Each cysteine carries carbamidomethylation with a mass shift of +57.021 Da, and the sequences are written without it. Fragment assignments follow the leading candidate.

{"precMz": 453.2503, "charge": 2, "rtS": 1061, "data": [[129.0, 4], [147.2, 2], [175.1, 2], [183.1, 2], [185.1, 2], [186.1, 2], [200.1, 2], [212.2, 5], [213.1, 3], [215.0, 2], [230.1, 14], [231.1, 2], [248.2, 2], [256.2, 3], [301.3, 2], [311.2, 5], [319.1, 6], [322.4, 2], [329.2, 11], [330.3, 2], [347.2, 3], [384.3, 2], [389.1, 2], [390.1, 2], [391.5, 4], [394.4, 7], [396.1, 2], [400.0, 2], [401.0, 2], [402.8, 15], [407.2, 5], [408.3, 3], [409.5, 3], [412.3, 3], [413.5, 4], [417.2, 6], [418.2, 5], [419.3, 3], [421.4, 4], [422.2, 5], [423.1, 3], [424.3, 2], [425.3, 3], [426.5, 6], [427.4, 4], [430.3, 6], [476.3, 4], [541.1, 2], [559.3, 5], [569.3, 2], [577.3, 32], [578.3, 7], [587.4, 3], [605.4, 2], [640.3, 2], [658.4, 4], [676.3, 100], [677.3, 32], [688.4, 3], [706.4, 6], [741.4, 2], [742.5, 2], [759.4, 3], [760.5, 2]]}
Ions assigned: 676.3 y6; 577.3 y5; 677.3 y6 iso1; 402.8 y7 2+; 230.1 b2; 329.2 b3; 578.3 y5 iso1; 311.2 b3-H2O; 212.2 b2-H2O; 759.4 b7; 248.2 y2; 640.3 b6-H2O; 147.2 y1
Assignment: TKVEEATK
Confidence: 99%
Other possibilities: -
Modifications: none | Molecular formula: C38H68N10O15 | Error: -0.6 ppm | Share of listed intensity explained: 59% | Bond coverage: 5 of 7 | Protein: Reticulon-like protein (TCDM_02177, V5BX78) | Protein positions: 77-84 | Species: Trypanosoma cruzi

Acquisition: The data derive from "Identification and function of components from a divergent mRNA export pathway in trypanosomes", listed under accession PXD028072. Species: Trypanosoma cruzi Dm28c. Sample conditions: strain: Dm28c; genotype: wild type. Protein cleavage by trypsin. Instrument for these spectra: LTQ Orbitrap XL ETD. Fragments were measured at unit resolution, so match them within 0.5 m/z.